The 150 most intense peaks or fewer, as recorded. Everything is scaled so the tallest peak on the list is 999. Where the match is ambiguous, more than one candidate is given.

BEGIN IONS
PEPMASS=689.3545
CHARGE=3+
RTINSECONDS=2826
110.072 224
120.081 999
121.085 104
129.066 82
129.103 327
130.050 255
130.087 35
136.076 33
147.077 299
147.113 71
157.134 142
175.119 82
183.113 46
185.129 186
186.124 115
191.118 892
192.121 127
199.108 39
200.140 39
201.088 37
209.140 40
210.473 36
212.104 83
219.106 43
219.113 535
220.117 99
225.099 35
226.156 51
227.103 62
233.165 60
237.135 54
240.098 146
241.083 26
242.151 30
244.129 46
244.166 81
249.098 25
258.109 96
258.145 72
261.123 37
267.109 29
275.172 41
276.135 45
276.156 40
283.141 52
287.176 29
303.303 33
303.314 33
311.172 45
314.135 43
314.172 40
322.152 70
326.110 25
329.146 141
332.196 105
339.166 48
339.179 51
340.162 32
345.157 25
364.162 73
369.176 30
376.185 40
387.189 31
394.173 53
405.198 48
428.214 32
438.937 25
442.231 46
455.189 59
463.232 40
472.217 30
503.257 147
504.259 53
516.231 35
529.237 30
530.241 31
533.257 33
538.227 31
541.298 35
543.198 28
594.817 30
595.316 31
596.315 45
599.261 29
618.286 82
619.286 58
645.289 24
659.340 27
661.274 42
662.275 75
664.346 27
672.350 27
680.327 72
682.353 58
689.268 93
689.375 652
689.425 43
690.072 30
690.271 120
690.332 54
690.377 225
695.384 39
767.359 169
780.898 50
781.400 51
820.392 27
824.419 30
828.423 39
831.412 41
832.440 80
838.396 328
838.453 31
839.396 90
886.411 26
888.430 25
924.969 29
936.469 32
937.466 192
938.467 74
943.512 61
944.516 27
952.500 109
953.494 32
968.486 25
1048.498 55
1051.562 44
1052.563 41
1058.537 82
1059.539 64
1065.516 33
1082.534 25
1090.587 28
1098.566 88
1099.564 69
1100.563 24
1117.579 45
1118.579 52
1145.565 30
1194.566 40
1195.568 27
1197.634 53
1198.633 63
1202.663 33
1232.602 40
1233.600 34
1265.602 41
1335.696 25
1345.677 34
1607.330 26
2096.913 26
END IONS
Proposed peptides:
1) AFLSSPEHVNRPIN[Deamidated]GNGKQ (prob. 98%)
PTMs: deamidation on N14 | Calculated monoisotopic mass: 2065.0341 Da | Precursor mass error: +3.7 ppm | Cleavages seen: 12 of 18 | Measured neutral mass: 2065.042 Da | Residues whose order the peaks leave open: A1-F2, P6-H8, P12-I13, G15-G17
Ions assigned: 110.07 imm H; 120.08 imm F; 121.09 imm F isotope; 129.07 y1-H2O; 130.05 y1-NH3; 147.08 y1; 186.12 internal-GK; 191.12 a2; 192.12 a2 isotope; 199.11 internal-PE-CO; 209.14 internal-HV-CO; 219.11 b2; 220.12 b2 isotope; 227.10 internal-PE; 237.14 internal-HV; 249.10 internal-EH-H2O; 258.15 y2-NH3; 267.11 internal-EH; 275.17 y2; 314.14 internal-SPE; 332.20 b3; 364.16 internal-PEH; 463.23 internal-PEHV; 503.26 y5; 504.26 y5 isotope; 533.26 b10-NH3(2+); 618.29 y6; 619.29 y6 isotope; 659.34 b12-H2O(2+); 780.90 y14(2+); 781.40 y14(2+) isotope; 824.42 y15(2+); 828.42 y8; 968.49 b9; 1082.53 b10; 1098.57 y10; 1099.56 y10 isotope; 1100.56 y10 2nd isotope; 1197.63 y11; 1198.63 y11 isotope

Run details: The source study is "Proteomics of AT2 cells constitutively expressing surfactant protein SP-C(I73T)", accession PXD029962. The sample comes from Mus musculus. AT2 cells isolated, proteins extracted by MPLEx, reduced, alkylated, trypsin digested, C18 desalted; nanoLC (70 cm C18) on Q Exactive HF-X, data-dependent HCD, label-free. Experimental condition: strain: C57BL/6J; material: isolated lung alveolar type 2 cells; genotype: Sftpc I73T knock-in (I73T/CreERT). Peptides were generated by digestion with trypsin. Fragmentation was done with HCD.